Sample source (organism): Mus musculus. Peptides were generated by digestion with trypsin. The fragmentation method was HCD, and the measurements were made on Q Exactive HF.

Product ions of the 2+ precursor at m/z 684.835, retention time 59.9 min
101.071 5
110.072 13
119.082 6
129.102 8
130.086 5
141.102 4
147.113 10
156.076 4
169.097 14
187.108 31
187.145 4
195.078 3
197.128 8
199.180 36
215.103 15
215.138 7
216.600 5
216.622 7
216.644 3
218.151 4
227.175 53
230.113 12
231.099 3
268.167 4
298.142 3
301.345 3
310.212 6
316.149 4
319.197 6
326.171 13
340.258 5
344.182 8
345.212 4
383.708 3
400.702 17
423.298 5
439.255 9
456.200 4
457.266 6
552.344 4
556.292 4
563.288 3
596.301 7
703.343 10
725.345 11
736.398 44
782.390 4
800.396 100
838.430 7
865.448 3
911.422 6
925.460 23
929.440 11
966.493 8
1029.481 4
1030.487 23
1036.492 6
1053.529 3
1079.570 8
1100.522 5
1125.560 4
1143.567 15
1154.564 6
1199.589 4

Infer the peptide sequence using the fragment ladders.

The 2+ precursor at m/z 684.835 corresponds to a neutral mass of 1367.655 Da.

y fragments, read from the C-terminus, starting with one water and one proton (19.018):
y1 147.113: +128.095 = K
y2 218.151: +71.038 = A
y3 319.197: +101.046 = T
y5 596.301: +277.104 = a gap consistent with N + Y
y6 725.345: +129.044 = E
y7 838.430: +113.085 = L/I
y8 925.460: +87.030 = S
y9 1053.529: +128.069 = Q
y10 1154.564: +101.035 = T
Gap between the last y ion and the whole peptide (MH+): 214.10 = a gap consistent with D + V

Stepping through the b ions from the N-terminus, beginning from a proton (1.007):
b2 215.103: +214.096 = a gap consistent with D + V
b3 316.149: +101.046 = T

The steps fix <gap 214.096>TQSLE<gap 277.104>TAK, where a mass stands for residues that they leave open. Mass does not tell L from I, so L stands for either.

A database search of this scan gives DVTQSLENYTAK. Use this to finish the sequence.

214.096: DV, 214.095 by calculation
277.104: NY, 277.106 by calculation
The whole peptide comes to 1367.657 Da, against 1367.655 measured.

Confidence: 0.99
Identified fragments: 187.108 a_2; 925.460 y_8; 215.103 b_2; 725.345 y_6; 147.113 y_1; 129.102 y_1-H2O; 838.430 y_7; 596.301 y_5; 1154.564 y_10; 1036.492 y_9-NH3; 319.197 y_3; 130.086 y_1-NH3; 101.071 Imm-Q; 316.149 b_3; 218.151 y_2; 298.142 b_3-H2O; 1053.529 y_9